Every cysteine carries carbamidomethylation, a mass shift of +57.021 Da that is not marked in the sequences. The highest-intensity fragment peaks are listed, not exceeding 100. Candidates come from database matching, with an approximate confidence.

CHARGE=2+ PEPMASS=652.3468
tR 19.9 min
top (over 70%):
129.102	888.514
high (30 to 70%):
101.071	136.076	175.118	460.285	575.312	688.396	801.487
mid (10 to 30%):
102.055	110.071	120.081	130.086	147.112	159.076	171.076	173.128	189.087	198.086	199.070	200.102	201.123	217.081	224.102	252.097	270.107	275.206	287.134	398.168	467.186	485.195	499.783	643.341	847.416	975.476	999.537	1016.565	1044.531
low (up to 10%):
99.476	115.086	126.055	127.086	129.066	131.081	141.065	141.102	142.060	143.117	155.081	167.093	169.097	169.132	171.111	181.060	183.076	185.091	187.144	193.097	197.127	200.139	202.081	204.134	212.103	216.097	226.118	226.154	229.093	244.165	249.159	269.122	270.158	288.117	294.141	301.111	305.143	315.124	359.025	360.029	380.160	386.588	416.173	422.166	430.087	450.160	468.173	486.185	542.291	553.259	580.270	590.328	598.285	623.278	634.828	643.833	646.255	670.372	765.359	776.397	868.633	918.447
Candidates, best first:
#1 ESAQSIIDGGAKK (confidence 0.99)
Molecular formula: C54H94N16O21
Backbone bonds with an ion: 9 of 12
Protein match: Glyceraldehyde-3-phosphate dehydrogenase (GapC1, Q9M7R4)
Organism: Phaeodactylum tricornutum
Measured neutral mass: 1302.679 Da
Residues whose order the peaks leave open: E1-S2, G9-A11
What each peak is:
imm(Q) 101.071
a1 102.055
GA internal 129.066
y1-H2O 129.102
y1-NH3 130.086
SA-CO internal 131.081
SA-H2O internal 141.065
y1 147.112
SA internal 159.076
SI-CO internal 173.128
a2 189.087
QS-H2O internal 198.086
b2-H2O 199.070
AQ internal 200.102
AK internal 200.139
SI internal 201.123
QS internal 216.097
b2 217.081
SAQ-H2O internal 269.122
b3-H2O 270.107
y2 275.206
SAQ internal 287.134
b3 288.117
DGGA internal 301.111
b4-H2O 398.168
b4 416.173
y5 460.285
b5-H2O 485.195
b5-NH3 486.185
y10-H2O 2+ 499.783
y6 575.312
b6-H2O 598.285
parent-H2O 2+ 643.341
parent-NH3 2+ 643.833
y7 688.396
y8 801.487
y9 888.514
y10-NH3 999.537
y10 1016.565

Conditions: Sample species: Phaeodactylum tricornutum. Experimental condition: material: cells. Proteins were subjected to digestion with trypsin. Measured on Q Exactive Plus.